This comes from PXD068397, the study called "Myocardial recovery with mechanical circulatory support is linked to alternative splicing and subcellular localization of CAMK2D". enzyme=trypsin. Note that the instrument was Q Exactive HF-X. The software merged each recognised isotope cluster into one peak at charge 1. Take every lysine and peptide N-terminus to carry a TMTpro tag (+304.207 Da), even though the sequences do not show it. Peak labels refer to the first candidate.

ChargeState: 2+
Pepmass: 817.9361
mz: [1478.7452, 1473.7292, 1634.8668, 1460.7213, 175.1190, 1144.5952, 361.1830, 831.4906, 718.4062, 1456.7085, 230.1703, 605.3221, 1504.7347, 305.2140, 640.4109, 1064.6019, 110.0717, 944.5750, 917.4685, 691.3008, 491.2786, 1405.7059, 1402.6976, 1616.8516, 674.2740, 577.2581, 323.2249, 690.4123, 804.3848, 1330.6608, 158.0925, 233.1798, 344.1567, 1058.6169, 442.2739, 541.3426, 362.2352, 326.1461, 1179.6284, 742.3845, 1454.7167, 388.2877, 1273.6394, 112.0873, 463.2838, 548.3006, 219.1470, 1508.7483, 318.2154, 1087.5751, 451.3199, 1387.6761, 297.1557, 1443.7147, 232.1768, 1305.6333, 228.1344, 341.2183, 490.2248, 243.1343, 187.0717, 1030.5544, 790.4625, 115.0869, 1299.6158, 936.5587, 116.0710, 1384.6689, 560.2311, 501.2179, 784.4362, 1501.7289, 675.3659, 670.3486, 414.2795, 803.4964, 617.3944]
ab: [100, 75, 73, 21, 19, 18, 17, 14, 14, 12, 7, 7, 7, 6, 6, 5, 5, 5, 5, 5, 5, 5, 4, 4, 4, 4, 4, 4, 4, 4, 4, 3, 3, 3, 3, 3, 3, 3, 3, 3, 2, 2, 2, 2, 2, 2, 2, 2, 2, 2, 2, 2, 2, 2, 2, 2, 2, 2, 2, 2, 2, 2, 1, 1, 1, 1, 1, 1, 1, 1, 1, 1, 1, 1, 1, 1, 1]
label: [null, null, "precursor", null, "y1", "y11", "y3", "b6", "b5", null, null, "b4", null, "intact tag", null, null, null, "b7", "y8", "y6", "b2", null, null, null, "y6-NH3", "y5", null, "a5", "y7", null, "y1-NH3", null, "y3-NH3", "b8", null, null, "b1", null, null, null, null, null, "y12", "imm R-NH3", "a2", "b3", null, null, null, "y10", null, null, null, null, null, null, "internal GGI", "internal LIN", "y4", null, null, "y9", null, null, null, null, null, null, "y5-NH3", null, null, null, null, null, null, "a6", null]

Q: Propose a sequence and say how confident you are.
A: {"GEGGILINSQ[+0.9840]GER": "99%"}

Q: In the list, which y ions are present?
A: y1, y3, y4, y5, y6, y7, y8, y9, y10, y11 and y12.

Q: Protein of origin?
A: Succinate dehydrogenase [ubiquinone] flavoprotein subunit, mitochondrial (SDHA, P31040), residues 313 to 325.

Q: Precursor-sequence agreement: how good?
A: theoretical_mz=817.9371; error=-1.2 ppm.

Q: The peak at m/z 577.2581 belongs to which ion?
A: It is y5 at m/z 577.2581: the last 5 residues (SQGER), charge 1+.